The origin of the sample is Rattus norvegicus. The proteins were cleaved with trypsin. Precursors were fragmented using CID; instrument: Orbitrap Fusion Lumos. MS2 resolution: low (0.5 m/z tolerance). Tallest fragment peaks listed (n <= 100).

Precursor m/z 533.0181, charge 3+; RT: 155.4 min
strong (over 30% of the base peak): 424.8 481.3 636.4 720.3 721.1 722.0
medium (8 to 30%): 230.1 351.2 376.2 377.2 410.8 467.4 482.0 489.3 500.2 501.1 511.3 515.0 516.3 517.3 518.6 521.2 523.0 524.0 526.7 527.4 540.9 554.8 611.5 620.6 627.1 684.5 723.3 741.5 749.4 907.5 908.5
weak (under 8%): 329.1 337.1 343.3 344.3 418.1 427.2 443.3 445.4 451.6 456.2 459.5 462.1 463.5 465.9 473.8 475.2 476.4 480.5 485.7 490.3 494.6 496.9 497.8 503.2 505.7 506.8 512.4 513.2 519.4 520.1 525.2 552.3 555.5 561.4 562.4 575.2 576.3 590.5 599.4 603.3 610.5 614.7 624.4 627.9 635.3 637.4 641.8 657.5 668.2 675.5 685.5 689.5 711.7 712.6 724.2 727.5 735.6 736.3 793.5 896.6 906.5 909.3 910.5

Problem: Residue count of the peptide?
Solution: 7 amino acid residues.

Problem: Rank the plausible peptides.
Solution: [TMT6plex]-NK[TMT6plex]FLFLK[TMT6plex] (confidence 99%)

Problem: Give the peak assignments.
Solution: {"351.2": "b2 2+", "376.2": "y1", "424.8": "b3 2+", "481.3": "b4 2+", "489.3": "y2", "490.3": "y2 isotope", "554.8": "b5 2+", "611.5": "b6 2+", "636.4": "y3", "637.4": "y3 isotope", "749.4": "y4", "896.6": "y5"}

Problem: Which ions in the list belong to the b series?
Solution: b2, b3, b4, b5 and b6.